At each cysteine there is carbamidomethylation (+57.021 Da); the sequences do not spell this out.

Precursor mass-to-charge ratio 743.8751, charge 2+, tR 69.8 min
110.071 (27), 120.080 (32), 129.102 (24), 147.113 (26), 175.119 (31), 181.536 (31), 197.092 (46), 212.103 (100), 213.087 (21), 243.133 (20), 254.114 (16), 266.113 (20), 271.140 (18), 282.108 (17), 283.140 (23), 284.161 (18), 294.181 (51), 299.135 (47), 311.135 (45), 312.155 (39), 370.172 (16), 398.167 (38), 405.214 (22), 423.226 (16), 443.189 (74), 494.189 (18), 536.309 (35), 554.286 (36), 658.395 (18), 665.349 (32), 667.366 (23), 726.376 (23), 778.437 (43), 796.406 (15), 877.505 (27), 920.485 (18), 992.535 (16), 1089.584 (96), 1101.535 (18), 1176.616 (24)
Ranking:
1. [Formyl]-APNSPDVLEIEFK, probability 90%
PTMs: formylation on the N-terminus
Elemental formula: C67H103N15O23
Mass error: +0.4 ppm
Intensity explained: 71%
Backbone bonds with an ion: 11 of 12
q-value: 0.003
Taxon: Mus musculus
Neutral mass: 1485.736 Da
Assignments:
mz,ion
212.103,int(PN)
1089.584,y9
294.181,y2
299.135,int(PNS)
197.092,b2
311.135,b3
778.437,y6
312.155,int(PDV)
398.167,b4
554.286,int(PDVLE)
536.309,y4
665.349,y5
120.080,imm(F)
877.505,y7
147.113,y1
1176.616,y10
129.102,y1-H2O
283.140,a3
667.366,int(PDVLEI)
405.214,y3-H2O
213.087,int(PD)
243.133,int(LE)
370.172,a4
423.226,y3
992.535,y8

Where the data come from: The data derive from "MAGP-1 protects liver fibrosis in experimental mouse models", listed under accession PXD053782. Sample origin: Mus musculus. Liver decellularized with NaCl then SDS and acetone wash; reduced, alkylated, PNGase F deglycosylated, digested with Lys-C and trypsin, C18 desalted; nanoLC on C18 column, Orbitrap Eclipse with FAIMS, label-free DDA with HCD. Sample conditions: material: liver extracellular matrix scaffold; genotype: wild type (Mfap2+/+ littermate); treatment: carbon tetrachloride (CCl4) injection; time: 8 weeks of CCl4; extract: decellularized insoluble matrix, in-solution digest. enzyme=trypsin. The data were collected using HCD fragmentation.